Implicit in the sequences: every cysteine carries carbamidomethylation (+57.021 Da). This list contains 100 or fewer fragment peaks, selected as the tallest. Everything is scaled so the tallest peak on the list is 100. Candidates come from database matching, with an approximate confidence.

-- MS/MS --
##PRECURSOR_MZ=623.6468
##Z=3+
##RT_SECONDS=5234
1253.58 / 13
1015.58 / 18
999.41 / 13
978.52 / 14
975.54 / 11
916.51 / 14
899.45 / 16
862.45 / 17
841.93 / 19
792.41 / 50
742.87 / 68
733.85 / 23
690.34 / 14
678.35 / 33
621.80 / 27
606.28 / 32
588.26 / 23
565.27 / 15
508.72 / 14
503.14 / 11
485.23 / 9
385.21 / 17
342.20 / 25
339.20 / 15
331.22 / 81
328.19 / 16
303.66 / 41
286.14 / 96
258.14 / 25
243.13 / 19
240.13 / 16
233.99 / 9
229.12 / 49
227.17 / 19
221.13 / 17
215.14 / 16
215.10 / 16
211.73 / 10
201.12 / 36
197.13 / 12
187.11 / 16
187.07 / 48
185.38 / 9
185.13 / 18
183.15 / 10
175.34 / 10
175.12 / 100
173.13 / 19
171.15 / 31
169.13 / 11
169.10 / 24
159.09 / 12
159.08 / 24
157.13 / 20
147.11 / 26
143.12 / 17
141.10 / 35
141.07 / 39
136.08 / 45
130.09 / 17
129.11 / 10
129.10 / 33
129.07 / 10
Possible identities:
1) ADVVELLLSHADCDRR | confident, 99%
PTMs: only the fixed ones
Calculated monoisotopic mass: 1867.9210 Da
Error: -1.3 ppm
Intensity explained: 60%
Bond coverage: 11 of 15
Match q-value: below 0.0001
From protein: Protein fem-1 homolog B (FEM1B, Q9UK73)
Taxon: Homo sapiens
Order taken from the database: S9-D12, C13-D14
Marked peaks:
* 175.12 = y1
* 331.22 = y2
* 606.28 = y4
* 508.72 = y8^2+
* 565.27 = y9^2+
* 621.80 = y10^2+
* 678.35 = y11^2+
* 742.87 = y12^2+
* 792.41 = y13^2+
* 841.93 = y14^2+
* 899.45 = y15^2+
* 187.07 = b2
* 286.14 = b3
* 385.21 = b4
* 588.26 = y4-H2O
* 999.41 = y8-NH3
* 733.85 = y12-H2O^2+
* 159.08 = a2
* 258.14 = a3
* 173.13 = internal-LS-CO
* 187.11 = internal-DV-CO
* 201.12 = internal-LS
* 215.10 = internal-DV
* 215.14 = internal-EL-CO
* 227.17 = internal-LL
* 229.12 = internal-VE
* 243.13 = internal-EL
* 342.20 = internal-VEL
* 129.11 = Imm-R

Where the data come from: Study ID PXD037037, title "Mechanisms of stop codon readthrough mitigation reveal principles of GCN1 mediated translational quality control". Organisms in this study: Caenorhabditis elegans and Homo sapiens. Protease used: trypsin. Run on Q Exactive HF, fragmented with HCD.